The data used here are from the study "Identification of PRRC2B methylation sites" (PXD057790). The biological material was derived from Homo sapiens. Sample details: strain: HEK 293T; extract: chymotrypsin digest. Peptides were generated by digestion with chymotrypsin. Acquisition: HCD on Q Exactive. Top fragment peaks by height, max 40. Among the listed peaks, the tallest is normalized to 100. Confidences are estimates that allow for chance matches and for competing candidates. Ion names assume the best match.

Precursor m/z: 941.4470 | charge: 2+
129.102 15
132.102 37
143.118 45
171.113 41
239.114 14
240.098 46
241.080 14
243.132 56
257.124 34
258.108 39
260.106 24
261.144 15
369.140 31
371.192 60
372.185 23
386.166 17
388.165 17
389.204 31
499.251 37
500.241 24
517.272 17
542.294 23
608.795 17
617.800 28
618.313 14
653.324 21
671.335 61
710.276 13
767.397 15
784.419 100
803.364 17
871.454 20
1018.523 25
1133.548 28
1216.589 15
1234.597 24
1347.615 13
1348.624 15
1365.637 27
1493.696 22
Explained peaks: 132.102 -> y1, 261.144 -> y2, 389.204 -> y3, 171.113 -> b2, 542.294 -> b5, 671.335 -> b6, 784.419 -> b7, 871.454 -> b8, 1018.523 -> b9, 1133.548 -> b10, 1234.597 -> b11, 617.800 -> b11++, 1365.637 -> b12, 1493.696 -> b13, 243.132 -> y2-H2O, 371.192 -> y3-H2O, 499.251 -> y4-H2O, 500.241 -> y4-NH3, 653.324 -> b6-H2O, 767.397 -> b7-NH3, 1216.589 -> b11-H2O, 608.795 -> b11-H2O++, 1347.615 -> b12-H2O, 143.118 -> a2, 240.098 -> int QE-H2O, 257.124 -> int QQ, 258.108 -> int QE, 260.106 -> int MQ, 386.166 -> int QQE, 388.165 -> int MQQ, 1348.624 -> b12-H2O isotope
Hits:
- AVENKEISFDTMQQEL | 99%
Modifications: none; Calculated monoisotopic mass: 1880.8826 Da; Precursor mass error: -1.7 ppm; Intensity explained: 86%; Cleavages seen: 12 of 15; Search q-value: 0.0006; Source protein: Eukaryotic translation initiation factor 3 subunit M (EIF3M, Q7L2H7); Organism: Homo sapiens; Residues the ladder does not order: A1-V2, E3-K5